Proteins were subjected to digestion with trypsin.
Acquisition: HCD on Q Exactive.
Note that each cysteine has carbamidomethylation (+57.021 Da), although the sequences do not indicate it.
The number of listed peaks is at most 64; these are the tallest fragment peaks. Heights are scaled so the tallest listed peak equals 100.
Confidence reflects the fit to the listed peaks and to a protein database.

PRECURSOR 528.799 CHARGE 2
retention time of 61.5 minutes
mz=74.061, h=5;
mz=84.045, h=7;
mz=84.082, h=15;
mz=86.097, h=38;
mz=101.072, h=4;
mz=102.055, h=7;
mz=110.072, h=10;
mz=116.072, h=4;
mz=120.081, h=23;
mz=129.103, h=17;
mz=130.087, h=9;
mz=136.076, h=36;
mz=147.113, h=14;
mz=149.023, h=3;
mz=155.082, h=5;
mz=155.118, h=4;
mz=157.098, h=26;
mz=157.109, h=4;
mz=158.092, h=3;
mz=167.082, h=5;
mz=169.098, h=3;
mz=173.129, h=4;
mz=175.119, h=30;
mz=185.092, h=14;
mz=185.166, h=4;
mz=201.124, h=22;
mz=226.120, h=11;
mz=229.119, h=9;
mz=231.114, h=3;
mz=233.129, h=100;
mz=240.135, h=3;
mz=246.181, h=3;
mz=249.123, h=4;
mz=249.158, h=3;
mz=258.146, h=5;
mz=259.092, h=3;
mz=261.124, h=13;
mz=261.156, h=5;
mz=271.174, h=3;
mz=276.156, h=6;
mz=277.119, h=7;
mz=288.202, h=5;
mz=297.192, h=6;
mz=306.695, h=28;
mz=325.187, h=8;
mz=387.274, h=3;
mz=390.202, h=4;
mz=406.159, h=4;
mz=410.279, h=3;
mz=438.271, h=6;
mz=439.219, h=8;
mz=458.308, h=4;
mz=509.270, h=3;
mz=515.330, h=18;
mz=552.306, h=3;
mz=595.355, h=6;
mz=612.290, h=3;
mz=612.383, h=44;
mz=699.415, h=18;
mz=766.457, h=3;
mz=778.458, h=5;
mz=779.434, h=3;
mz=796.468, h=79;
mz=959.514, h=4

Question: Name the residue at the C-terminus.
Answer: R = arginine.

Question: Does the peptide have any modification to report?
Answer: Negative.

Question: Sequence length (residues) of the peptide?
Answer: 10 residues in total.

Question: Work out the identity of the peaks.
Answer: 175.119 is y1 +R, 288.202 is y2 +L, 387.274 is y3 +V, 458.308 is y4 +A, 515.330 is y5 +G, 612.383 is y6 +P, 306.695 is y6^2, 699.415 is y7 +S, 796.468 is y8 +P, 261.124 is b2 +PY, 157.109 is y1-18, 158.092 is y1-17, 271.174 is y2-17, 595.355 is y6-17, 778.458 is y8-18, 779.434 is y8-17, 233.129 is a2, 155.082 is internal PG, 157.098 is internal PS-28, 167.082 is internal PS-18, 185.092 is internal PS, 226.120 is internal PGA, 325.187 is internal PGAV, 438.271 is internal PGAVL, 509.270 is internal PSPGAV, 86.097 is Imm-L/I, 136.076 is Imm-Y

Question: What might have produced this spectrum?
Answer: PYPSPGAVLR - almost certain, 99%

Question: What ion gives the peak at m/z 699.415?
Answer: m/z 699.415 = y7; the last 7 residues (SPGAVLR), charge 1+.

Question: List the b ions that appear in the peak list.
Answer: b2.

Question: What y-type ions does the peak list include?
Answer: y1, y2, y3, y4, y5, y6, y7 and y8.

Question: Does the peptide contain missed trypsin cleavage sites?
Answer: Missed cleavages: none.